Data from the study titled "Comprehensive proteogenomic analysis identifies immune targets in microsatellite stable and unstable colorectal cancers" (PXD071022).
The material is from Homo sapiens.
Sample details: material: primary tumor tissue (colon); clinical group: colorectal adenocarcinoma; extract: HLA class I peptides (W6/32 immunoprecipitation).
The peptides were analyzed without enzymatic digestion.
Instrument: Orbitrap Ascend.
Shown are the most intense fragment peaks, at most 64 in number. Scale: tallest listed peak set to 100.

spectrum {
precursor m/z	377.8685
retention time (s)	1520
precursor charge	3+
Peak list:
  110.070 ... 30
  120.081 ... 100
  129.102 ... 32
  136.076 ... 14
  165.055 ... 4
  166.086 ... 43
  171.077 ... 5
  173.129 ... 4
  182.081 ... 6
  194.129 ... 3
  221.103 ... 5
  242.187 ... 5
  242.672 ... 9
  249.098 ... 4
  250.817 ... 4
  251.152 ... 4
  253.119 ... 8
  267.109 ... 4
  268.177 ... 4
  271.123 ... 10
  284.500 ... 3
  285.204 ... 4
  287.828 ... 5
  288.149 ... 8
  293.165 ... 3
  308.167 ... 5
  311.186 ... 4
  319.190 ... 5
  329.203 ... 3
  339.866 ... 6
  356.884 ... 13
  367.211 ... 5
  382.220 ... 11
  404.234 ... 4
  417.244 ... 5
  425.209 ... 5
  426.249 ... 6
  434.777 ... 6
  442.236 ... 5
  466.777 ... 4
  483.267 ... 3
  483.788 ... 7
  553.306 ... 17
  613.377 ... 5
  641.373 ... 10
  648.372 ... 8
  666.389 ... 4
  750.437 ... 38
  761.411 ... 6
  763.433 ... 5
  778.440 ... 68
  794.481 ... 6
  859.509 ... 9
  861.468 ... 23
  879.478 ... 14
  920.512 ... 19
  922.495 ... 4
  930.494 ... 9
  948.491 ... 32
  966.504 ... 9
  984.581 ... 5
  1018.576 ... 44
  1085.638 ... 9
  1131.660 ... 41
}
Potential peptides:
#1 RKNLEHTSF (prob. 98%)
Molecular formula: C49H78N16O15
Calculated mass: 1130.5833 Da
Mass error: +0.4 ppm
Bonds covered: 5 of 8
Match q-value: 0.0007
Protein's organism: Homo sapiens
Neutral mass: 1130.584 Da
Residues the ladder does not order: R1-K2, N3-E5
Ion assignments:
110.070 → imm H
120.081 → imm F
166.086 → y1
249.098 → internal EH-H2O
253.119 → y2
267.109 → internal EH
268.177 → b2-NH3
285.204 → b2
382.220 → b3-NH3
613.377 → a5
641.373 → b5
750.437 → a6
761.411 → b6-NH3
778.440 → b6
861.468 → b7-H2O
879.478 → b7
966.504 → b8